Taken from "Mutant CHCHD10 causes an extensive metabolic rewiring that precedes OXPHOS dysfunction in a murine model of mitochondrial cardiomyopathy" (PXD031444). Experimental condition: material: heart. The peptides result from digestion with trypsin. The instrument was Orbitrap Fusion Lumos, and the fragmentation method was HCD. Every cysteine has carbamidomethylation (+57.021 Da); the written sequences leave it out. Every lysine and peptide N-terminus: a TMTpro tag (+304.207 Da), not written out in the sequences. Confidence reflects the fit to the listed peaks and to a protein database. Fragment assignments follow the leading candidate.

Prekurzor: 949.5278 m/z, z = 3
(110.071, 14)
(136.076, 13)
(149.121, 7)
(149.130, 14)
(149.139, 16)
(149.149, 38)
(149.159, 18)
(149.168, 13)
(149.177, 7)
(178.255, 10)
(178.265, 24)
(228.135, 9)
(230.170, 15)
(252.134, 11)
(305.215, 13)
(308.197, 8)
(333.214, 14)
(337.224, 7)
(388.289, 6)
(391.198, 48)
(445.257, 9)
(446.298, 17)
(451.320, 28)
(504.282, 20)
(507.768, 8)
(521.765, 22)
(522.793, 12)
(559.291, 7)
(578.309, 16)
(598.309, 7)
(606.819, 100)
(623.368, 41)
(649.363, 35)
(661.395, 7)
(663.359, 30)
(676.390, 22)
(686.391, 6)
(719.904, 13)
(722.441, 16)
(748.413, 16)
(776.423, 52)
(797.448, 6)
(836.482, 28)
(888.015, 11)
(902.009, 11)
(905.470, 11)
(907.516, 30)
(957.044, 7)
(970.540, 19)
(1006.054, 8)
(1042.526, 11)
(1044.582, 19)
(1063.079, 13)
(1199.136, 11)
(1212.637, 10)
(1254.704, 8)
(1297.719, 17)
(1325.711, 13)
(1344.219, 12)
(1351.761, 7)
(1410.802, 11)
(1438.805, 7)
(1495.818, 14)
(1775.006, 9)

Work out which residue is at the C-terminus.
Lysine, i.e. K.

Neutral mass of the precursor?
2845.562 Da, calculated as (m/z − 1.00728) × 3.

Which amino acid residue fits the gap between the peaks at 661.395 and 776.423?
The difference is 115.028, which corresponds to aspartate (D), residue mass 115.027.

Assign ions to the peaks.
y1 +K = 451.320 | y3 +GD = 623.368 | y4 +V = 722.441 | y5 +N = 836.482 | y6 +A = 907.516 | y7 +H = 1044.582 | y7^2 = 522.793 | y9 +PI = 1254.704 | y10 +P = 1351.761 | y10^2 = 676.390 | b3 +RAE = 661.395 | b4 +D = 776.423 | b5 +E = 905.470 | b6 +H = 1042.526 | b6^2 = 521.765 | b7^2 +L = 578.309 | b8 +G = 1212.637 | b8^2 = 606.819 | b9 +I = 1325.711 | b9^2 = 663.359 | b10 +L = 1438.805 | b10^2 = 719.904 | b11 +G = 1495.818 | b11^2 = 748.413 | b14^2 +PPI = 902.009 | b15^2 +H = 970.540 | b16^2 +A = 1006.054 | b17^2 +N = 1063.079 | y6-18^2 = 445.257 | b8-17^2 = 598.309 | a9 = 1297.719 | a10 = 1410.802 | internal-GPP = 252.134 | internal-PPI = 308.197 | imm. H = 110.071 | cleaved tag = 305.215

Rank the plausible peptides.
RAEDEHLGILGPPIHANVGDK
Confidence: confident, 99%

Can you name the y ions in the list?
y1, y3, y4, y5, y6, y7, y9 and y10.

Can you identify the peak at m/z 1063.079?
m/z 1063.079: b17^2, the first 17 residues (RAEDEHLGILGPPIHAN), charge 2+.

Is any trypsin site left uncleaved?
It contains 1, located after R1.